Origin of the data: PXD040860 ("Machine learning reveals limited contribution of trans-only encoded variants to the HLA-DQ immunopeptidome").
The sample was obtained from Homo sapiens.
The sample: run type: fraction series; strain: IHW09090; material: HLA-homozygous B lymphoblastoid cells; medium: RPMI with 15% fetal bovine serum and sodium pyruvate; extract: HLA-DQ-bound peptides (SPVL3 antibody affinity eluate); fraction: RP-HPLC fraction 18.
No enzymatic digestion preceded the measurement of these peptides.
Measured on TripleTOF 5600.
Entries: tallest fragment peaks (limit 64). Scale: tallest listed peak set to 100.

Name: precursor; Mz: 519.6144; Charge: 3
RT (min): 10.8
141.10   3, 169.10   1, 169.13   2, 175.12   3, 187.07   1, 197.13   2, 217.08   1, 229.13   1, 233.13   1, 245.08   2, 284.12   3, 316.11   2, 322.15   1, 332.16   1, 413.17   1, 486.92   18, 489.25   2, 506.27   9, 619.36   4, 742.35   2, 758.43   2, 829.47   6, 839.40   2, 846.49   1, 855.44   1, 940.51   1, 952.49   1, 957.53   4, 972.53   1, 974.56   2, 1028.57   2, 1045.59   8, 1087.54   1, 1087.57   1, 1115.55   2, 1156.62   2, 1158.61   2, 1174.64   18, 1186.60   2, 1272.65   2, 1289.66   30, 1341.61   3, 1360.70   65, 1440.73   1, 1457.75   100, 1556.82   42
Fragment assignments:
175.12,y1 +R
506.27,y4 +PYA
619.36,y5 +I
846.49,y7 +AR
974.56,y8 +Q
1045.59,y9 +A
1174.64,y10 +E
1289.66,y11 +D
1360.70,y12 +A
1457.75,y13 +P
197.13,b2 +VP
229.13,y2-NH3
489.25,y4-NH3
758.43,y6-NH3
829.47,y7-NH3
957.53,y8-NH3
1028.57,y9-NH3
1156.62,y10-H2O
1440.73,y13-NH3
169.13,a2
1556.82,prec
141.10,internal PA-CO
169.10,internal PA
187.07,internal AD
217.08,internal DE-CO
245.08,internal DE
284.12,internal PAD
316.11,internal ADE
332.16,internal PYA
413.17,internal PADE
Leading candidate: VPADEAQARIPYAR 0.99
PTMs: none; Monoisotopic mass: 1555.8107 Da; Cleavages seen: 10 of 13; Protein: 5'-3' exonuclease PLD3 (PLD3, Q8IV08); Protein's organism: Homo sapiens